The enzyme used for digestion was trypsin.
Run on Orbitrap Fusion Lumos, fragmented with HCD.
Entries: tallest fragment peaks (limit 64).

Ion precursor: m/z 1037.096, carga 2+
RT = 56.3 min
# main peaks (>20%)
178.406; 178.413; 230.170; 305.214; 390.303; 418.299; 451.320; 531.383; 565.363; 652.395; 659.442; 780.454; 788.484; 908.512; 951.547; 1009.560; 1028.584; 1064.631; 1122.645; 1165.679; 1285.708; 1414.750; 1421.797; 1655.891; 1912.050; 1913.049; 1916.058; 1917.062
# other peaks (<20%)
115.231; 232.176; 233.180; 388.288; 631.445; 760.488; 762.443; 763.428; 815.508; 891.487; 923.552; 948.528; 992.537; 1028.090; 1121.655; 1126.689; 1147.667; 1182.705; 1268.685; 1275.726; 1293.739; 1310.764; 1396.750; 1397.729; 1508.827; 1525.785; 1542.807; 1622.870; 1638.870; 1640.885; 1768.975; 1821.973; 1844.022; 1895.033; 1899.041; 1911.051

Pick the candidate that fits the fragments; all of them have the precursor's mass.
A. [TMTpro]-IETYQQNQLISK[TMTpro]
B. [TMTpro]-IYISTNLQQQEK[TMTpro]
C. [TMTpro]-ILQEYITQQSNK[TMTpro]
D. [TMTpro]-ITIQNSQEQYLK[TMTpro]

Best fit: C

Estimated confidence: high
Marked peaks: y1 (451.320); y2 (565.363); y3 (652.395); y4 (780.454); y5 (908.512); y6 (1009.560); y7 (1122.645); y8 (1285.708); y9 (1414.750); y10 (1542.807); y11 (1655.891); b1 (418.299); b2 (531.383); b3 (659.442); b4 (788.484); b5 (951.547); b6 (1064.631); b7 (1165.679); b8 (1293.739); b9 (1421.797); b10 (1508.827); b11 (1622.870); y4-18 (762.443); y4-17 (763.428); y5-17 (891.487); y6-17 (992.537); y8-17 (1268.685); y9-18 (1396.750); y9-17 (1397.729); y10-17 (1525.785); y11-17 (1638.870); b7-18 (1147.667); b8-18 (1275.726); a1 (390.303); a3 (631.445); a4 (760.488); a5 (923.552); precursor-18^2 (1028.090); precursor-17^2 (1028.584); cleaved tag (305.214)